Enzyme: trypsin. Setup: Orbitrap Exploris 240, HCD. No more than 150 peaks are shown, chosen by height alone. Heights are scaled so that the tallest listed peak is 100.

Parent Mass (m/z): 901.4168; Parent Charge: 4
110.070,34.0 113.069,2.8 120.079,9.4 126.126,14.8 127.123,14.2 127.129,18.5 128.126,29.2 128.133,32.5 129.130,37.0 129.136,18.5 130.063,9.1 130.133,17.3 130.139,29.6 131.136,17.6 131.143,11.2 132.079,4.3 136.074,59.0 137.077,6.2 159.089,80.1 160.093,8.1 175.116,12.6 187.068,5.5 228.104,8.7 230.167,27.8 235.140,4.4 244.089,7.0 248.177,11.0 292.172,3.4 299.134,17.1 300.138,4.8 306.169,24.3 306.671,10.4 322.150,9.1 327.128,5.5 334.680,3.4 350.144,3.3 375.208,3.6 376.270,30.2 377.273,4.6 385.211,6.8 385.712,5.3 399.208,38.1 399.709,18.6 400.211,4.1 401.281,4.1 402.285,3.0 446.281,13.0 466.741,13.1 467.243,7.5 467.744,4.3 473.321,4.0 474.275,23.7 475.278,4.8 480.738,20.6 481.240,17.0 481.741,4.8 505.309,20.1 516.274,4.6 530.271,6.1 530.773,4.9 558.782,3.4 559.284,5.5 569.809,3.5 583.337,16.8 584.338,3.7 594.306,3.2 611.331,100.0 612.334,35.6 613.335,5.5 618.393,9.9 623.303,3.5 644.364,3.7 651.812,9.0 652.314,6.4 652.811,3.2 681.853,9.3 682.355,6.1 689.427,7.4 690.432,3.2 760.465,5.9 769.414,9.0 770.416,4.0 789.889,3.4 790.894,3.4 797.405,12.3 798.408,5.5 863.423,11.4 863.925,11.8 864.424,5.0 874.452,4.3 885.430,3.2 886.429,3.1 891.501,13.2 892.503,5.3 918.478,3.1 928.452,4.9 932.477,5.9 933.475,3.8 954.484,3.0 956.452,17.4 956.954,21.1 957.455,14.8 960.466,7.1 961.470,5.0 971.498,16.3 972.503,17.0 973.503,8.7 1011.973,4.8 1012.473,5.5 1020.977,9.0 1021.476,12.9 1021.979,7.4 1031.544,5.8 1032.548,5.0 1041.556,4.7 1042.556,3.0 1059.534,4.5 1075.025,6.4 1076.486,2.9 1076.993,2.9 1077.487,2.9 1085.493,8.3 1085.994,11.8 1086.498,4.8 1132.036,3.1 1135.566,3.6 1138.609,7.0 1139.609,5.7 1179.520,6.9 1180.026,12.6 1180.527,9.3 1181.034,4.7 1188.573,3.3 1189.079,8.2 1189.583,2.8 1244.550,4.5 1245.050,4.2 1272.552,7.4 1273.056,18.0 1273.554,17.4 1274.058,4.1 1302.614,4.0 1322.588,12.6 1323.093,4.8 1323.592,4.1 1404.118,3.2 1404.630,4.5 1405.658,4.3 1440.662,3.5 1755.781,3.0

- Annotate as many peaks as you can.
  imm. H (110.07); imm. F (120.08); tag reporter (126.13); tag reporter (127.12); tag reporter (127.13); tag reporter (128.13); tag reporter (128.13); tag reporter (129.13); tag reporter (129.14); tag reporter (130.13); tag reporter (130.14); tag reporter (131.14); tag reporter (131.14); imm. Y (136.07); imm. Y isotope (137.08); imm. W (159.09); imm. W isotope (160.09); int. GE (187.07); intact tag (230.17); int. GEG (244.09); b5^2+ (306.17); b5^2+ isotope (306.67); int. WY-CO (322.15); int. WY (350.14); b3 (375.21); y1 (376.27); y1 isotope (377.27); b6^2+ (399.21); b6^2+ isotope (399.71); b6^2+ 2nd isotope (400.21); a4 (446.28); b4 (474.28); b4 isotope (475.28); b7^2+ (480.74); b7^2+ isotope (481.24); b7^2+ 2nd isotope (481.74); y2 (505.31); b8^2+ (530.27); b8^2+ isotope (530.77); b9^2+ (558.78); y8-H2O^2+ (559.28); a5 (583.34); a5 isotope (584.34); b5-NH3 (594.31); b5 (611.33); b5 isotope (612.33); b5 2nd isotope (613.34); y3 (618.39); b10^2+ (623.30); b11^2+ (651.81); b11^2+ isotope (652.31); b11^2+ 2nd isotope (652.81); y10^2+ (681.85); y10^2+ isotope (682.36); y4 (689.43); y4 isotope (690.43); y5 (760.47); a6 (769.41); a6 isotope (770.42); y12^2+ (789.89); b6 (797.41); b6 isotope (798.41); y13^2+ (863.42); y13^2+ isotope (863.93); y13^2+ 2nd isotope (864.42); y6 (891.50); y6 isotope (892.50); a7 (932.48); a7 isotope (933.48); y15^2+ (956.45); y15^2+ isotope (956.95); y15^2+ 2nd isotope (957.46); b7 (960.47); b7 isotope (961.47); y16-H2O^2+ (1011.97); y16-H2O^2+ isotope (1012.47); y16^2+ (1020.98); y16^2+ isotope (1021.48); y16^2+ 2nd isotope (1021.98); a8 (1031.54); a8 isotope (1032.55); b8 (1059.53); y17-H2O^2+ (1076.49); y17-H2O^2+ isotope (1076.99); y17-H2O^2+ 2nd isotope (1077.49); y17^2+ (1085.49); y17^2+ isotope (1085.99); y17^2+ 2nd isotope (1086.50); y8 (1135.57); y19^2+ (1179.52); y19^2+ isotope (1180.03); y19^2+ 2nd isotope (1180.53); y19^2+ 3rd isotope (1181.03); y21^2+ (1272.55); y21^2+ isotope (1273.06); y21^2+ 2nd isotope (1273.55); y21^2+ 3rd isotope (1274.06); b11 (1302.61)

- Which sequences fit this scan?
  1. RAFVHWYVGEGMEEGEFSEAREDMAALEK(+229.16) (confident, 99%)

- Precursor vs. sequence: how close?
  The calculated value is m/z 901.4275, and the resulting error is -11.9 ppm.

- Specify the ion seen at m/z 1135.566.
  For m/z 1135.566, the assignment is y8: the last 8 residues (EDMAALEK), charge 1+.

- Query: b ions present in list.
  b3, b4, b5, b6, b7, b8, b9, b10 and b11.